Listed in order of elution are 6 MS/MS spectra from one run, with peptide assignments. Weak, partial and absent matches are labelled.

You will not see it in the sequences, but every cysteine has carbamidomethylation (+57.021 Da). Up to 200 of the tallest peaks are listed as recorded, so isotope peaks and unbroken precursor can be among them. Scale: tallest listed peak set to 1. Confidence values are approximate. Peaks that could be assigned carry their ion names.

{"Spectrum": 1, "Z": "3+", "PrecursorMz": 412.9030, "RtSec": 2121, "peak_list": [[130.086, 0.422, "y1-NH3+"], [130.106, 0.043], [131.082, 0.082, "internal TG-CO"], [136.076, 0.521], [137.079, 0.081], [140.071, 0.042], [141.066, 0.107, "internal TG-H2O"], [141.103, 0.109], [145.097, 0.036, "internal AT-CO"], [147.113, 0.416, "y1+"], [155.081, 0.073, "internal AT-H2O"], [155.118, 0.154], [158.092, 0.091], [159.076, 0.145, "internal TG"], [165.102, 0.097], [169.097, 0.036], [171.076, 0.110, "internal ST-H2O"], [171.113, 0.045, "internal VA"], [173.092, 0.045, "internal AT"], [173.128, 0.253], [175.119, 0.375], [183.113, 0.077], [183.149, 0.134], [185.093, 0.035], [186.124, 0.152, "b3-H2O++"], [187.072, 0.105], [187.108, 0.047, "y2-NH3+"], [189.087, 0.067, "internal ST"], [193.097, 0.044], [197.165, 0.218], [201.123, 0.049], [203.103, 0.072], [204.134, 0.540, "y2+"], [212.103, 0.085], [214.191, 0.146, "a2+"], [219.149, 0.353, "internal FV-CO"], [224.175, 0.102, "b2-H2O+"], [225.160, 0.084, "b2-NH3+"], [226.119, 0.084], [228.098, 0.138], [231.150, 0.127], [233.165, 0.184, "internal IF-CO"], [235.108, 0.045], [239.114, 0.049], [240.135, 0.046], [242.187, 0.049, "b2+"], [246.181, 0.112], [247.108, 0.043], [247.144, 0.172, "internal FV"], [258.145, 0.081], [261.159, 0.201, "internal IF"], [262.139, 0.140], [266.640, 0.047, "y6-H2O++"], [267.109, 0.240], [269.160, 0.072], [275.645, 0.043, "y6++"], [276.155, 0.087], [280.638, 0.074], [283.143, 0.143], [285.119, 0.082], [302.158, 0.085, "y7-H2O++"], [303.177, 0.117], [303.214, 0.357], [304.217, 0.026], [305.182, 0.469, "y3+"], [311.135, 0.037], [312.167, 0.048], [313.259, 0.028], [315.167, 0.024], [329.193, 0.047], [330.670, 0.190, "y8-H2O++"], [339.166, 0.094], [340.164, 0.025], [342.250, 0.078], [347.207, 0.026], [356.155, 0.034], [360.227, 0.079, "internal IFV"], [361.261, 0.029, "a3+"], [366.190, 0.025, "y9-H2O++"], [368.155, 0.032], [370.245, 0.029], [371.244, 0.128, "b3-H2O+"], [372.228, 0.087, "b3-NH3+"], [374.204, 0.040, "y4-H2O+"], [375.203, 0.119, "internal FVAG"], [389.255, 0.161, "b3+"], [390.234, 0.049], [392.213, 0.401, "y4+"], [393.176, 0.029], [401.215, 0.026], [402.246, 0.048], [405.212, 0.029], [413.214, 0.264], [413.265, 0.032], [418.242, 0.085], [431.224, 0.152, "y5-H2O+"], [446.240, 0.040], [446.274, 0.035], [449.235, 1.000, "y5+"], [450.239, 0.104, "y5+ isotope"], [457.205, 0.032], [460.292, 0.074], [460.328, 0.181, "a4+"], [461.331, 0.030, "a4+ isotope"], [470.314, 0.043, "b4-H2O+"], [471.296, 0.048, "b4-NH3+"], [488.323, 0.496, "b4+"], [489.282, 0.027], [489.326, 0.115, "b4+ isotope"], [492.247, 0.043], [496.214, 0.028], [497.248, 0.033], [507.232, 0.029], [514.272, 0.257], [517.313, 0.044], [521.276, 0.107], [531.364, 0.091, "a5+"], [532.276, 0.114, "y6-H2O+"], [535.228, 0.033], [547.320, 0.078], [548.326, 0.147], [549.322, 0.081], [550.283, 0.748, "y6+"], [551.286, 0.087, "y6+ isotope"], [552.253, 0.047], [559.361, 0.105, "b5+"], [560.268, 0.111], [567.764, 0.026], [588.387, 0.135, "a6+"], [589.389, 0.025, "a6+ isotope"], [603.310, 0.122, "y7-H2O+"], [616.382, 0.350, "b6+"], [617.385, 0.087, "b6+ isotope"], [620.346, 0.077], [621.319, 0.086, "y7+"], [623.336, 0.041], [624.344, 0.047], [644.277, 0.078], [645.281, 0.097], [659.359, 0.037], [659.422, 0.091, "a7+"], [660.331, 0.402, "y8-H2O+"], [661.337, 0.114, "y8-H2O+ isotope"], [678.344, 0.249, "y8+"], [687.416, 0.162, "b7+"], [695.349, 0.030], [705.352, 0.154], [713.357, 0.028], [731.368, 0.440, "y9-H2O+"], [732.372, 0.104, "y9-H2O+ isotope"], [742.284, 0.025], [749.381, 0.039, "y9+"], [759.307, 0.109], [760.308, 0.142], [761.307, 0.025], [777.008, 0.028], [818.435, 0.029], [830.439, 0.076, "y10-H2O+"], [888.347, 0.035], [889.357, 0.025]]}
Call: KIFVAGATGSTGK
Confidence: secure
From protein: NAD(P)-binding domain-containing protein (KK1_028635, A0A151S4C2); Order taken from the database: K1-I2

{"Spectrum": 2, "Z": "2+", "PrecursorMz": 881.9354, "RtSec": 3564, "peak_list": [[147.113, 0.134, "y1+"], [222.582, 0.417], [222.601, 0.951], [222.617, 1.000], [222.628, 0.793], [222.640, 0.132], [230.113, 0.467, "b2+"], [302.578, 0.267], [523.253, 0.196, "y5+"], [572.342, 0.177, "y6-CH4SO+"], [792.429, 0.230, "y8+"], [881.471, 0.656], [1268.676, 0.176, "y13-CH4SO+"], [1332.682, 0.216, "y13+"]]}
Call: TQSNPENTVGVLTM[Oxidation]AGK
Confidence: probable
Order taken from the database: T1-Q2, S3-N4, P5-V9, G10-L12, T13-G16

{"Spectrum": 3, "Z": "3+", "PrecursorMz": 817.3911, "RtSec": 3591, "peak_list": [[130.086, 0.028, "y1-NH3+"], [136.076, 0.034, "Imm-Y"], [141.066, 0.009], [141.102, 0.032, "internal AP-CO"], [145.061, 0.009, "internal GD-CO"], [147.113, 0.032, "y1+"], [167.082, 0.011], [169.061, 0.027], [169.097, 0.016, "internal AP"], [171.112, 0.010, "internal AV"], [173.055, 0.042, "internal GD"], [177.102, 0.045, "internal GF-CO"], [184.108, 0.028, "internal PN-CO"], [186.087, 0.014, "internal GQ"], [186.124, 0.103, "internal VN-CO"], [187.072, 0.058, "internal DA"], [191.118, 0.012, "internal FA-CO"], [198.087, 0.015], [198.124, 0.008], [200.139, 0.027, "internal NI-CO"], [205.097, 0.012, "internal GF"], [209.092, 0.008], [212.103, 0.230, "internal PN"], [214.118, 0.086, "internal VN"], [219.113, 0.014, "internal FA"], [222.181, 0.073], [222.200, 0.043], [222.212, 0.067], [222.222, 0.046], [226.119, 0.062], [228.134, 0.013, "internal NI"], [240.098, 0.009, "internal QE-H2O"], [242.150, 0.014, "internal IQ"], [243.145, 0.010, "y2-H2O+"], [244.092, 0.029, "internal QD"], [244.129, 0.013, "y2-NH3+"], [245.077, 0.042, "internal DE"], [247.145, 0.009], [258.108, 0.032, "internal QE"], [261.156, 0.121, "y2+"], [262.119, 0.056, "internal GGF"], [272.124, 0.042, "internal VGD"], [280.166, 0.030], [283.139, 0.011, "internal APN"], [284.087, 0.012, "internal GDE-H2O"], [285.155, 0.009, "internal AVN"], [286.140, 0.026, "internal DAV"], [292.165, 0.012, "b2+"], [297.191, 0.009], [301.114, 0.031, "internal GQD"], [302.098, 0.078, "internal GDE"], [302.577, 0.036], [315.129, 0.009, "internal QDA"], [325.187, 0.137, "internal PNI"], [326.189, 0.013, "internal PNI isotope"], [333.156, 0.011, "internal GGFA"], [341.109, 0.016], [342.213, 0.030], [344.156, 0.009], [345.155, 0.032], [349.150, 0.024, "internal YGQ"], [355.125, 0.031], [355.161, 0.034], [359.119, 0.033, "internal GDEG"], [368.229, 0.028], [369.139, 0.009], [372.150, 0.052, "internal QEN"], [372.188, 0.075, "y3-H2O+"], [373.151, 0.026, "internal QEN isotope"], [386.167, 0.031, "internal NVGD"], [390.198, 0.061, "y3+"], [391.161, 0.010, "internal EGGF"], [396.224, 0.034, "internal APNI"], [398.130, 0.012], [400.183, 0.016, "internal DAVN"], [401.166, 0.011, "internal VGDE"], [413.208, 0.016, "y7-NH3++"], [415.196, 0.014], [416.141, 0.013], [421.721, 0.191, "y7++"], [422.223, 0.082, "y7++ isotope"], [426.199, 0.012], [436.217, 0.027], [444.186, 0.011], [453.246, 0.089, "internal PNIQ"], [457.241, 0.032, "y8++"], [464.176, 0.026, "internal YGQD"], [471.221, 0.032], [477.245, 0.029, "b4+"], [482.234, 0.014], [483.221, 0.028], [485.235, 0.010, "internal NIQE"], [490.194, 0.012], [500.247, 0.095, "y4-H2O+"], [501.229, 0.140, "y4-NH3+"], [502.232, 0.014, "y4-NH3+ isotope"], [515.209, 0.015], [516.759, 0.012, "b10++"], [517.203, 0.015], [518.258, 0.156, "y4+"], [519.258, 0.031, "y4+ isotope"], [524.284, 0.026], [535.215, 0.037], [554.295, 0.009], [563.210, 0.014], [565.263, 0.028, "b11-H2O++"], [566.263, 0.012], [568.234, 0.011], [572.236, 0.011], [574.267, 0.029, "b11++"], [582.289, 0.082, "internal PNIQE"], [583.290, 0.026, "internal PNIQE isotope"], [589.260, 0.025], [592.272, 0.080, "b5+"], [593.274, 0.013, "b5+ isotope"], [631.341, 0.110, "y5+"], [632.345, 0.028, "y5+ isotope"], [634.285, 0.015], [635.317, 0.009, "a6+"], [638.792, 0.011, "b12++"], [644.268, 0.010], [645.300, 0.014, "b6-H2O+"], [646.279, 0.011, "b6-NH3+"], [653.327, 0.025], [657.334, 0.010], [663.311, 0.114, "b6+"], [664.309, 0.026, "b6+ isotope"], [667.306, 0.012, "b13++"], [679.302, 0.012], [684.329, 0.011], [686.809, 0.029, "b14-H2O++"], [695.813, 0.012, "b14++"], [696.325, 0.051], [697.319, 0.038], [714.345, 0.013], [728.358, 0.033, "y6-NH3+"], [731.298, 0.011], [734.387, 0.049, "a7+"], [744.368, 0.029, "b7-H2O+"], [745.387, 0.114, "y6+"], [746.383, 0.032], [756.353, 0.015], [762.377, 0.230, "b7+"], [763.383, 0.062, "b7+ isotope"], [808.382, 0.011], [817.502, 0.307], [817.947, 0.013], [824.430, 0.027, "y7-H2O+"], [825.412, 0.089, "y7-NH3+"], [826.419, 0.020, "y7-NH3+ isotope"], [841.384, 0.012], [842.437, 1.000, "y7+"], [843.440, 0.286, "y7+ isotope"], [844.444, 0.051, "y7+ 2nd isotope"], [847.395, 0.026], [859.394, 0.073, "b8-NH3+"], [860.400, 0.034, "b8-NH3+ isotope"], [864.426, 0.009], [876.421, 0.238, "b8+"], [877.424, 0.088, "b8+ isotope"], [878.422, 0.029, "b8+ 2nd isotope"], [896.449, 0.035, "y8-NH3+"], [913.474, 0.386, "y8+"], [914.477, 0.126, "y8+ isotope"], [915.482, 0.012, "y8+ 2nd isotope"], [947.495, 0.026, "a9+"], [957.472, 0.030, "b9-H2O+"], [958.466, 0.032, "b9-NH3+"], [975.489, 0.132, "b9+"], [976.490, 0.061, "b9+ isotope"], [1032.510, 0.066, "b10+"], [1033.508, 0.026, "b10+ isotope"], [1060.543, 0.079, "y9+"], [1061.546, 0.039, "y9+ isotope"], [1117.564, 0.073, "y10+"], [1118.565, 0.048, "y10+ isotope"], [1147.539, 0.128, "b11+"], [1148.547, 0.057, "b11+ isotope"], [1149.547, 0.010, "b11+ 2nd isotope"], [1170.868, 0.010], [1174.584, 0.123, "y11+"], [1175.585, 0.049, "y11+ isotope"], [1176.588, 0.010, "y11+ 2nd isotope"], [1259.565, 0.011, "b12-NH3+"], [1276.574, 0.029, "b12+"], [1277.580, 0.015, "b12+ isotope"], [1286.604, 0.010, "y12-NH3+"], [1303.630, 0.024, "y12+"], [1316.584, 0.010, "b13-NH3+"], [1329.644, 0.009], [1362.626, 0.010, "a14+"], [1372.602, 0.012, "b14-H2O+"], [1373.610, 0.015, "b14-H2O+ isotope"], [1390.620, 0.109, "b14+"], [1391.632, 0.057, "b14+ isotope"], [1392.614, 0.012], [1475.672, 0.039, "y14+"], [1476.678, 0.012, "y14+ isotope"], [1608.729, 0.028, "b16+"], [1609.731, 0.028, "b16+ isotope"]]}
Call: KYGQDAVNVGDEGGFAPNIQENK
Confidence: secure
From protein: phosphopyruvate hydratase (KK1_010181, A0A151TV65); Order taken from the database: K1-Y2, G3-Q4

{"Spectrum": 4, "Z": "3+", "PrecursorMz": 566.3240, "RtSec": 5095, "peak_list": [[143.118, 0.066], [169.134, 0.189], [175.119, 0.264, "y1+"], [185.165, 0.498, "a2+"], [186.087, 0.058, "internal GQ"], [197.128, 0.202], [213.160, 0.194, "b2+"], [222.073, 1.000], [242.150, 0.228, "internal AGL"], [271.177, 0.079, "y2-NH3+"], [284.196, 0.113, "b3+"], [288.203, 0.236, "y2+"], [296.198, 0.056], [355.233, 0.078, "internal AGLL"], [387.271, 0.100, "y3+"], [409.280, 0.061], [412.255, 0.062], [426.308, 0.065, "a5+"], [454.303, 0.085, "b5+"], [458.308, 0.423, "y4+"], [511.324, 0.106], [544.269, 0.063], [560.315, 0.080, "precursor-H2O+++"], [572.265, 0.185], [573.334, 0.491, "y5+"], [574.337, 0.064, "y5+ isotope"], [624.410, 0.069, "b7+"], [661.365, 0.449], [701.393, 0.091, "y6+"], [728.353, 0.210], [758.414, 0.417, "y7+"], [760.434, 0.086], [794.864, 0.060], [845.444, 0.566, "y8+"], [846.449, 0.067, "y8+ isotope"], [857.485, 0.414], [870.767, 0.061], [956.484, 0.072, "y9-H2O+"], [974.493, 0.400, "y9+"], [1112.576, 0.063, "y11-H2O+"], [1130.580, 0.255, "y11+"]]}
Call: LVAGLLGVESGQDAVLR
Confidence: favoured
Close rivals: LVAGLLGVESGQDAVIR - outside chance
These differ only by I and L, which have the same mass.
Likely also present: HMFGVVGIPVTSLANR (3+, m/z 566.64): b5+ 572.265, y6+ 661.365, b7+ 728.353, y7+ 760.434, y8+ 857.485

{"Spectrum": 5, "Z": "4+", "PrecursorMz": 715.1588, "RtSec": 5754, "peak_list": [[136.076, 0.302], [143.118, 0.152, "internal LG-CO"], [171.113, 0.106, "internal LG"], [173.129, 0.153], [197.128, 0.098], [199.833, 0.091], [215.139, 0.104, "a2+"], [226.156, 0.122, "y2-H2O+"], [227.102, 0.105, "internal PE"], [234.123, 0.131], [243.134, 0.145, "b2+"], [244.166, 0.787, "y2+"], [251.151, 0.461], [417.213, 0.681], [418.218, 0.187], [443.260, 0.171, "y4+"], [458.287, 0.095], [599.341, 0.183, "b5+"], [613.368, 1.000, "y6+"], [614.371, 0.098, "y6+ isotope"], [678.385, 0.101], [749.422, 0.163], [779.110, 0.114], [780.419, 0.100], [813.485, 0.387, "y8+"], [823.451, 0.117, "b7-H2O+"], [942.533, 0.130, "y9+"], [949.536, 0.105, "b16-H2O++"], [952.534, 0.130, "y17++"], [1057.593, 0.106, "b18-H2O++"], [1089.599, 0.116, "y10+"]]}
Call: EIKEVIELPIKHPELFESLGIAQPK
Confidence: probable
From protein: 26S protease regulatory subunit 8 (KK1_000035, A0A151SGB8); Order taken from the database: E1-I2, K3-V5, I6-L8, P9-L15, S18-L19, G20-I21, A22-Q23, P24-K25

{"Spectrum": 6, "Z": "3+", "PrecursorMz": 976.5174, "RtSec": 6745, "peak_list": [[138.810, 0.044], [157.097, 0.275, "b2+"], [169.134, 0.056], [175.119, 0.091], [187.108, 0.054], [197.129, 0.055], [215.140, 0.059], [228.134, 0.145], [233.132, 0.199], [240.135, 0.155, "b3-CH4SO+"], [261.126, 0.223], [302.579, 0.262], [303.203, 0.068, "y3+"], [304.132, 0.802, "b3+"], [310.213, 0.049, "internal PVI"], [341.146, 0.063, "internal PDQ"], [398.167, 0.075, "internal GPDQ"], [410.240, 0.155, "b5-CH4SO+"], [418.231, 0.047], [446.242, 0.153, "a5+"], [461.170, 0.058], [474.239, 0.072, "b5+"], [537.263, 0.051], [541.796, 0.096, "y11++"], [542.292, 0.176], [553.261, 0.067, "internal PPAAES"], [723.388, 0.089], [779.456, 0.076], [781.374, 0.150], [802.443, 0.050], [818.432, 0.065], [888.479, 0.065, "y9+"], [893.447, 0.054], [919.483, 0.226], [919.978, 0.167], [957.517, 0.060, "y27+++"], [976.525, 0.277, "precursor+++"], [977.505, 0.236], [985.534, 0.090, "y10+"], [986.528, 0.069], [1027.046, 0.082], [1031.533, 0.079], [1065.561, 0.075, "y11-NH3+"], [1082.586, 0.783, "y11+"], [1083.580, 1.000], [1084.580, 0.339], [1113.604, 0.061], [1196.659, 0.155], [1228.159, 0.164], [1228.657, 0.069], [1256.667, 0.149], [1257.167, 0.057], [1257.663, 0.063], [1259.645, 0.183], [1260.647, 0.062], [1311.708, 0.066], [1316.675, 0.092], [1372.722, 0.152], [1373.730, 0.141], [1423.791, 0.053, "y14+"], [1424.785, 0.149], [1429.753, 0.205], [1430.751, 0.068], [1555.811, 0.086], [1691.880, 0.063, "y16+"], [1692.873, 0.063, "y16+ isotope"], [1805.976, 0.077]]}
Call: GVM[Oxidation]LGPDQPVILHMLDIPPAAESLNGVK
Confidence: probable
From protein: Malate dehydrogenase (KK1_023424, A0A151T1Y5); Order taken from the database: L4-G5, P6-L12, H13-M14, L15-I17, A20-N25, G26-K28

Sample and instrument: The sample under study is from Cajanus cajan. Sample details: material: leaf. Enzyme used for proteolysis: trypsin. The spectra were recorded on Q Exactive HF.